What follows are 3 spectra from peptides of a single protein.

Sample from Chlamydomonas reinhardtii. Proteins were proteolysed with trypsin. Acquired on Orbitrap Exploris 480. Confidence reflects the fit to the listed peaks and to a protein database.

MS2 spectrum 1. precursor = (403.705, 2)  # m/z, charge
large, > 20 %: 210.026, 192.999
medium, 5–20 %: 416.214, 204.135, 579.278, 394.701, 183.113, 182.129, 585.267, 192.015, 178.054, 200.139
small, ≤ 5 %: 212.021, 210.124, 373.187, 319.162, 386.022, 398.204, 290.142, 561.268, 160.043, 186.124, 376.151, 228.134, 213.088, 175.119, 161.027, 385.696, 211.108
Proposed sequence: QVYPDGK
Probability correct: 0.99
Runners-up: -
What each peak is: 204.14: y_2 | 319.16: y_3 | 416.21: y_4 | 579.28: y_5 | 290.14: y_5^2+ | 228.13: b_2 | 186.12: y_2-18 | 398.20: y_4-18 | 561.27: y_5-18 | 210.12: b_2-18 | 211.11: b_2-17 | 373.19: b_3-18 | 585.27: b_5-18 | 200.14: a_2 | 394.70: precursor-18^2+ | 376.15: internal-YPD

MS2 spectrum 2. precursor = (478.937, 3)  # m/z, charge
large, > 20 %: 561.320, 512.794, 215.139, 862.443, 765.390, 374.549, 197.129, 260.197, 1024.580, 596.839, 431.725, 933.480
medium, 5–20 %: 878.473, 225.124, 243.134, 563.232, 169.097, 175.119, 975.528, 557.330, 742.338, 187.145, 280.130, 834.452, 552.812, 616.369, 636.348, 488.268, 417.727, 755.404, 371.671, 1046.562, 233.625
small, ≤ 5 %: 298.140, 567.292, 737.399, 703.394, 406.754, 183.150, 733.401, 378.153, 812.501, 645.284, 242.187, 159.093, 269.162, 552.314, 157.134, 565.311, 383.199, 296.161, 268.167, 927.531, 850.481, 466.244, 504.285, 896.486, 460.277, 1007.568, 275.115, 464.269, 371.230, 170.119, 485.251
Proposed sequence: ELAPPDRVPAEIK
Probability correct: 0.99
Runners-up: -
What each peak is: 260.20: y_2 | 460.28: y_4 | 557.33: y_5 | 812.50: y_7 | 406.75: y_7^2+ | 927.53: y_8 | 464.27: y_8^2+ | 1024.58: y_9 | 512.79: y_9^2+ | 561.32: y_10^2+ | 374.55: y_10^3+ | 596.84: y_11^2+ | 243.13: b_2 | 878.47: b_8 | 975.53: b_9 | 488.27: b_9^2+ | 1046.56: b_10 | 242.19: y_2-18 | 371.23: y_3-18 | 504.29: y_9-17^2+ | 552.31: y_10-18^2+ | 552.81: y_10-17^2+ | 225.12: b_2-18 | 296.16: b_3-18 | 215.14: a_2 | 850.48: a_8 | 169.10: internal-AP | 197.13: internal-VP | 268.17: internal-VPA | 280.13: internal-PAE-18 | 298.14: internal-PAE | 466.24: internal-PPDR | 565.31: internal-PPDRV | 636.35: internal-PDRVPA

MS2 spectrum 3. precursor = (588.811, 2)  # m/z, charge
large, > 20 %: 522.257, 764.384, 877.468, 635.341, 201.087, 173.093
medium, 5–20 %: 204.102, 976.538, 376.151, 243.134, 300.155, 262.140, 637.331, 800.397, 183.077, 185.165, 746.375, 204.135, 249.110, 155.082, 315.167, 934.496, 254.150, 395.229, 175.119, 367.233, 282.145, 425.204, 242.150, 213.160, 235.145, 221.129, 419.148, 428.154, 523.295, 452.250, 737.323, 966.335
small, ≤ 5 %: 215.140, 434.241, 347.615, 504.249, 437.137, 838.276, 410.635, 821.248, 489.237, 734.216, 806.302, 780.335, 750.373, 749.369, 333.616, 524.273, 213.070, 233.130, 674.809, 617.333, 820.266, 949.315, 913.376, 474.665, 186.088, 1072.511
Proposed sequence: EAVIELPYDK
Probability correct: 0.99
Runners-up: -
What each peak is: 262.14: y_2 | 425.20: y_3 | 522.26: y_4 | 635.34: y_5 | 764.38: y_6 | 877.47: y_7 | 976.54: y_8 | 201.09: b_2 | 300.16: b_3 | 504.25: y_4-18 | 617.33: y_5-18 | 746.38: y_6-18 | 183.08: b_2-18 | 282.15: b_3-18 | 395.23: b_4-18 | 524.27: b_5-18 | 173.09: a_2 | 185.17: internal-VI-28 | 213.16: internal-VI | 215.14: internal-IE-28 | 243.13: internal-IE | 376.15: internal-PYD | 489.24: internal-LPYD

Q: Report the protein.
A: Cytochrome f (petA, P23577).

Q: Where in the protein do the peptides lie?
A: EAVIELPYDK (77-86), ELAPPDRVPAEIK (113-125), QVYPDGK (189-195).

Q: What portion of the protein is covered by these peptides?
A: Residue count: 30 covered of 317 total (9%).